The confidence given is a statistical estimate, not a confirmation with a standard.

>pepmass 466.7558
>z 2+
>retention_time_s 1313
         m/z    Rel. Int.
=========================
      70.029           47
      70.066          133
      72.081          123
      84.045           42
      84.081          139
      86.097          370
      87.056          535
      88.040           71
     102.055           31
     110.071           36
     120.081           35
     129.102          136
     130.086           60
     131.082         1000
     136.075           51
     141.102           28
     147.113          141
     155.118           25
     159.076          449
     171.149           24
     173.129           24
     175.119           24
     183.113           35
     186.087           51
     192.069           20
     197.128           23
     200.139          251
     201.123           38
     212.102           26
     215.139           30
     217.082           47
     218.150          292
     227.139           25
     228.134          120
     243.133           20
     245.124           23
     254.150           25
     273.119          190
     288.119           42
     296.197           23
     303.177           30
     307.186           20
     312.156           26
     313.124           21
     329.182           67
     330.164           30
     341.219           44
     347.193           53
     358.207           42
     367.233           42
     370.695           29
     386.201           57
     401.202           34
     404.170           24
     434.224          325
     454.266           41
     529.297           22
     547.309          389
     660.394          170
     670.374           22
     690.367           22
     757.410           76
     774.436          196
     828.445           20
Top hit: SANLLSEAK - 0.99
Mods: none
Molecular formula: C39H69N11O15
Calculated monoisotopic mass: 931.4975 Da
Precursor error: -0.4 ppm
Share of listed intensity explained: 83%
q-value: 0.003
Observed mass: 931.497 Da
Specificity: one end was not made by the enzyme
Residues whose order the peaks leave open: S1-A2
Fragment annotation:
84.045  immonium E-H2O
84.081  immonium K-NH3
86.097  immonium L/I
87.056  immonium N
102.055  immonium E
129.102  y1-H2O
130.086  y1-NH3
131.082  a2
147.113  y1
159.076  b2
186.087  internal AN
200.139  y2-H2O
201.123  y2-NH3
217.082  internal SE
218.150  y2
228.134  internal NL
245.124  a3
273.119  b3
288.119  internal SEA
329.182  y3-H2O
330.164  y3-NH3
341.219  internal NLL
347.193  y3
358.207  a4
386.201  b4
401.202  internal LSEA
434.224  y4
529.297  y5-H2O
547.309  y5
660.394  y6
757.410  y7-NH3
774.436  y7
828.445  y8-NH3

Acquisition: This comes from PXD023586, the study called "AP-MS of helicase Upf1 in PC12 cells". Sample conditions: organism: Rattus norvegicus; strain: PC12; material: cells; treatment: none (naive); extract: immunoprecipitate, on-bead tryptic digest; mixed pair: Upf1 IP (heavy 18O) and IgG control IP (light 16O). Digestion of the proteins employed trypsin. Tandem mass spectra were obtained on Q Exactive by means of HCD fragmentation.